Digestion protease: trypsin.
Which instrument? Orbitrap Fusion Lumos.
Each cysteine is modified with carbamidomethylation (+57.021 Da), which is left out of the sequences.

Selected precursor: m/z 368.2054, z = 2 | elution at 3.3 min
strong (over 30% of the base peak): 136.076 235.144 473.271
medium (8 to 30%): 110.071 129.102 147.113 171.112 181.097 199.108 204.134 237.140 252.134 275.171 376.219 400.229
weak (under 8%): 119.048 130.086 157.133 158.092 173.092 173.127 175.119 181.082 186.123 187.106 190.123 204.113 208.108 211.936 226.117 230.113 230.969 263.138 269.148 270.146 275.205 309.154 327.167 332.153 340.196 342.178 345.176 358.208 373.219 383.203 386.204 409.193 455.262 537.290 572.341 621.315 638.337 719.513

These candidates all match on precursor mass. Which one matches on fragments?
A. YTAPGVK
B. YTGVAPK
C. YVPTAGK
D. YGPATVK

The answer is C, YVPTAGK.

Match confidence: almost certain
Ion assignments: [(129.102, "y1-H2O"), (130.086, "y1-NH3"), (136.076, "Imm-Y"), (147.113, "y1"), (171.112, "internal PT-CO"), (173.092, "internal TA"), (181.097, "internal PT-H2O"), (186.123, "y2-H2O"), (187.106, "y2-NH3"), (199.108, "internal PT"), (204.134, "y2"), (230.113, "internal TAG"), (235.144, "a2"), (237.140, "y5^2"), (252.134, "internal PTA-H2O"), (263.138, "b2"), (270.146, "internal PTA"), (275.171, "y3"), (327.167, "internal PTAG"), (342.178, "b3-H2O"), (358.208, "y4-H2O"), (376.219, "y4"), (455.262, "y5-H2O"), (473.271, "y5"), (572.341, "y6")]